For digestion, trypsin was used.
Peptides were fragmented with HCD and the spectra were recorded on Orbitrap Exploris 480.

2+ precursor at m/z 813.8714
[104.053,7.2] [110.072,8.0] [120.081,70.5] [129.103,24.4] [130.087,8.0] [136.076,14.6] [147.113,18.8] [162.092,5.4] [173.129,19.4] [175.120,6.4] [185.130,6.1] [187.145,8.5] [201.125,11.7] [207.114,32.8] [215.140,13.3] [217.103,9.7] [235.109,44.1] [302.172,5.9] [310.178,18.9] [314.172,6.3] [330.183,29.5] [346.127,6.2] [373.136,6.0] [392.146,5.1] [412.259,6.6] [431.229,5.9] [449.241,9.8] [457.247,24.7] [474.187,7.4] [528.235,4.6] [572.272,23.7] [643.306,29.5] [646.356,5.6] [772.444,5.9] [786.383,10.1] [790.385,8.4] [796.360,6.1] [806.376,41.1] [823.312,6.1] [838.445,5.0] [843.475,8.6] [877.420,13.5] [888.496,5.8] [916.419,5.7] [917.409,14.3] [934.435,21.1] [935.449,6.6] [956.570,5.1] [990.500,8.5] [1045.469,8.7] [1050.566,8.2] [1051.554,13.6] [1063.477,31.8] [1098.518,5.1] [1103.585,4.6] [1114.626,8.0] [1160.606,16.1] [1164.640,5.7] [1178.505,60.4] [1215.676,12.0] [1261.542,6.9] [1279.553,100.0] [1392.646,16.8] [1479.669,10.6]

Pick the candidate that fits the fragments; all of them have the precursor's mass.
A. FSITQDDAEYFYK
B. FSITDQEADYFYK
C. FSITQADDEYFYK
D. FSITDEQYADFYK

Option D, FSITDEQYADFYK. The number of matched b and y ions is 9 for A, 11 for B, 9 for C and 14 for D.

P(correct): 99%
Peaks accounted for: 120.081 is imm. F; 129.103 is y1-H2O; 130.087 is y1-NH3; 136.076 is imm. Y; 147.113 is y1; 173.129 is internal-SI-CO; 187.145 is internal-IT-CO; 201.125 is internal-SI; 207.114 is a2; 215.140 is internal-IT; 235.109 is b2; 302.172 is internal-SIT; 310.178 is y2; 330.183 is b3-H2O; 346.127 is internal-TDE; 373.136 is internal-DEQ; 431.229 is b4-H2O; 449.241 is b4; 457.247 is y3; 474.187 is internal-TDEQ; 572.272 is y4; 643.306 is y5; 806.376 is y6; 916.419 is y7-H2O; 917.409 is y7-NH3; 934.435 is y7; 1045.469 is y8-H2O; 1063.477 is y8; 1178.505 is y9; 1261.542 is y10-H2O; 1279.553 is y10; 1392.646 is y11; 1479.669 is y12
Probably co-isolated: IVAAIGLLSGTGAANSGR, charge 2, m/z 814.46; its peaks: 175.120 is y1; 790.385 is y9; 877.420 is y10; 990.500 is y11; 1103.585 is y12; 1160.606 is y13